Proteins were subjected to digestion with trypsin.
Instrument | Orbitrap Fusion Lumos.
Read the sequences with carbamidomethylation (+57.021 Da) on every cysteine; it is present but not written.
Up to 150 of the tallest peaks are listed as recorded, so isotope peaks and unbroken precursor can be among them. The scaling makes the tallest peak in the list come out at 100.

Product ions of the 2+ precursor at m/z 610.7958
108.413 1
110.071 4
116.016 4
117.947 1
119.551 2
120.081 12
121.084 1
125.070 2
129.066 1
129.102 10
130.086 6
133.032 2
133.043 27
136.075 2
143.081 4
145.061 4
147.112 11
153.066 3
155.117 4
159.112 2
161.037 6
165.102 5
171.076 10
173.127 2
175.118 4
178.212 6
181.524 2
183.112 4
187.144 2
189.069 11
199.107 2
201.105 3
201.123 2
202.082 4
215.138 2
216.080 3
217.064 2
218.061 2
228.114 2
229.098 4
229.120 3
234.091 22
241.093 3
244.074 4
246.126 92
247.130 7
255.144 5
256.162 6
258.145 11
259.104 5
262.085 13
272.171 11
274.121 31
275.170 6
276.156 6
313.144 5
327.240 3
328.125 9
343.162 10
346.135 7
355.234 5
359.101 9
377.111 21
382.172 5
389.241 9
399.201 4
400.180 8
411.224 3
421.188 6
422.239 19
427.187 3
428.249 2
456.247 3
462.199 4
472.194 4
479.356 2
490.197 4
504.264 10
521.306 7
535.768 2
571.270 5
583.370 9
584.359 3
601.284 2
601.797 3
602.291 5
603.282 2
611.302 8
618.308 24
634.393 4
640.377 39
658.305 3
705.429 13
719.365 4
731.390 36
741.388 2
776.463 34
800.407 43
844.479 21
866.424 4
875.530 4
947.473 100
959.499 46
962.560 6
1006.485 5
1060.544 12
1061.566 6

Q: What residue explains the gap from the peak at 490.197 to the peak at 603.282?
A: The spacing of 113.085 matches leucine or isoleucine (L/I), whose residue mass is 113.084.

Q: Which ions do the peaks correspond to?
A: 147.112 -> y1, 276.156 -> y2, 389.241 -> y3, 504.264 -> y4, 618.308 -> y5, 731.390 -> y6, 844.479 -> y7, 959.499 -> y8, 1060.544 -> y9, 262.085 -> b2, 377.111 -> b3, 490.197 -> b4, 603.282 -> b5, 129.102 -> y1-H2O, 130.086 -> y1-NH3, 258.145 -> y2-H2O, 601.284 -> y5-NH3, 244.074 -> b2-H2O, 359.101 -> b3-H2O, 472.194 -> b4-H2O, 133.043 -> a1, 234.091 -> a2, 462.199 -> a4, 601.797 -> parent-H2O++, 602.291 -> parent-NH3++, 343.162 -> internal-LND, 456.247 -> internal-DLLN

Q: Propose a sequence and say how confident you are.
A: CTDLLNDLEK
How sure: 99%
Not ruled out: none
Likely co-fragmented peptide: SGNSVAALVFQK [z=2] - 145.061 -> b2, 259.104 -> b3, 275.170 -> y2, 346.135 -> b4, 422.239 -> y3, 521.306 -> y4, 634.393 -> y5, 705.429 -> y6, 776.463 -> y7, 875.530 -> y8, 962.560 -> y9